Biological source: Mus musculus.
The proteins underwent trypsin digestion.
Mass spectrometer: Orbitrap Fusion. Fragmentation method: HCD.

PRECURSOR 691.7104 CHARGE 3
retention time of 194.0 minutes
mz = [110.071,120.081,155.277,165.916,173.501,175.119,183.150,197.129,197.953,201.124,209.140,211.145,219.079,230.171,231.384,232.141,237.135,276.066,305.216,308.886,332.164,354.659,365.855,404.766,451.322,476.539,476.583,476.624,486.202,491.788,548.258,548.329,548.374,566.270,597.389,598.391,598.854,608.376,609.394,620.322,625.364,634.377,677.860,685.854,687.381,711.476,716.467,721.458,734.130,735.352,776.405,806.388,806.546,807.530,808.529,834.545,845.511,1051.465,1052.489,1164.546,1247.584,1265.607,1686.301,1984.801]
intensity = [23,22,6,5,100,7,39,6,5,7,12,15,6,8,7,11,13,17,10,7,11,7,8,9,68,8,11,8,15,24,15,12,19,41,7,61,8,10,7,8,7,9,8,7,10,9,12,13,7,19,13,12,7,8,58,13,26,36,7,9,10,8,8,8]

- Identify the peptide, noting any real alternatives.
  HVNTNPLC(cam)DLTPIFK(tmtpro), 0.99

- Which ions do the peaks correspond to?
  Imm-H	110.07
Imm-F	120.08
internal PL-CO	183.15
a(2)+	209.14
internal PL	211.15
b(2)+	237.14
internal C(cam)D	276.07
intact tag	305.22
b(6)++	332.16
y(4)++	404.77
y(1)+	451.32
internal PLC(cam)D	486.20
b(5)-H2O+	548.26
b(5)+	566.27
y(2)+	598.39
y(3)+	711.48
b(7)+	776.41
y(4)+	808.53
b(9)+	1051.47
b(10)+	1164.55
b(11)-H2O+	1247.58
b(11)+	1265.61